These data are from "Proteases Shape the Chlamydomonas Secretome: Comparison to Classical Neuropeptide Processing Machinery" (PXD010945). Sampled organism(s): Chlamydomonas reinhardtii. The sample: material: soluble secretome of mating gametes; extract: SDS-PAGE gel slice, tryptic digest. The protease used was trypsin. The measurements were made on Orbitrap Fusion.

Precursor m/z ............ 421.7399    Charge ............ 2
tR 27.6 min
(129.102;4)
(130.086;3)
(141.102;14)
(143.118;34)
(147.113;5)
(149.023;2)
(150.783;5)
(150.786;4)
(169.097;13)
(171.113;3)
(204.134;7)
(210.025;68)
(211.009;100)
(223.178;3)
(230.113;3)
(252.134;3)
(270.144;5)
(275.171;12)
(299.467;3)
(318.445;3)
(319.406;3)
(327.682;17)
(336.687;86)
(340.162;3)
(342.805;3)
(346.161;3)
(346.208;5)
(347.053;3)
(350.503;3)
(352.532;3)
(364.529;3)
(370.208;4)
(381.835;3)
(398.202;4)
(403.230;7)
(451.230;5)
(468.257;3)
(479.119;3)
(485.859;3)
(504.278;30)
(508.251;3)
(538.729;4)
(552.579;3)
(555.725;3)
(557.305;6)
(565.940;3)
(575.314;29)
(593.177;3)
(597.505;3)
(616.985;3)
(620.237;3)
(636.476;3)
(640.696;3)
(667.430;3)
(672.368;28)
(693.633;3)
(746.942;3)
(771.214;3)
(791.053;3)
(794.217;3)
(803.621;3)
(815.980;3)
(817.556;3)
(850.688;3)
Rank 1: GLPATGAAGK, secure
Mods: none
Molecular formula: C36H63N11O12
Monoisotopic mass: 841.4658 Da
Share of listed intensity explained: 52%
Protein: Pherophorin domain-containing protein (CHLRE_16g680790v5, A0A2K3CVY6)
Location: 158-167
Precursor neutral mass: 841.465 Da
Stretches of unproven order: G1-L2
Peaks accounted for: y1-H2O (129.10), y1-NH3 (130.09), int. PA-CO (141.10), a2 (143.12), y1 (147.11), int. PA (169.10), b2 (171.11), y2 (204.13), int. ATG (230.11), int. PAT-H2O (252.13), int. PAT (270.14), y3 (275.17), y8-H2O(2+) (327.68), y8(2+) (336.69), y4 (346.21), int. PATGA (398.20), y5 (403.23), y6 (504.28), y7-H2O (557.31), y7 (575.31), y8 (672.37)